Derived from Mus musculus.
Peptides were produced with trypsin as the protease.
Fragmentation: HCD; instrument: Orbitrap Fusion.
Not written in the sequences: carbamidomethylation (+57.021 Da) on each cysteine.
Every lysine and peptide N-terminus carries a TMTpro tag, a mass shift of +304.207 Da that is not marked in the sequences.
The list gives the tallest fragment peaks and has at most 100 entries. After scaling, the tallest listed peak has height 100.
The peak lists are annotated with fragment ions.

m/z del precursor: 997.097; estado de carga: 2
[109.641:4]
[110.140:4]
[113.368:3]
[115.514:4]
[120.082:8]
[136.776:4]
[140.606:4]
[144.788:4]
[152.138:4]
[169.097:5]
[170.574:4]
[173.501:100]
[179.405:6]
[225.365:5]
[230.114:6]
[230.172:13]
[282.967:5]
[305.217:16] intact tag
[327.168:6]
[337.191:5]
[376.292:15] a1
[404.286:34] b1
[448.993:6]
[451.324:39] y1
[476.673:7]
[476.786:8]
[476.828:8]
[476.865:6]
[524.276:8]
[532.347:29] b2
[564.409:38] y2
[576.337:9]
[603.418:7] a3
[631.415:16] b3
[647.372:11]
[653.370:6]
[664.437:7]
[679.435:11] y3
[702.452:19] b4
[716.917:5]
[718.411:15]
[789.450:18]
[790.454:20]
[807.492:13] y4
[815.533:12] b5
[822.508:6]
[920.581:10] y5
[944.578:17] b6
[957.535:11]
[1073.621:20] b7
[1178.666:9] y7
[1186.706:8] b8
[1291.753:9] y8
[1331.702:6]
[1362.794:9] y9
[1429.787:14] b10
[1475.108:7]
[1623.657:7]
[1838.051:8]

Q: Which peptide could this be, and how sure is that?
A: VQVALEELQDLK (prob. 0.99)

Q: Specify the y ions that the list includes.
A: y1, y2, y3, y4, y5, y7, y8 and y9.

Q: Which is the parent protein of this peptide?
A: Cytoplasmic dynein 1 heavy chain 1 (Dync1h1, Q9JHU4), residues 1317 to 1328.

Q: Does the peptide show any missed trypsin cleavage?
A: No, none.

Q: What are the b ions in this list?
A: b1, b2, b3, b4, b5, b6, b7, b8 and b10.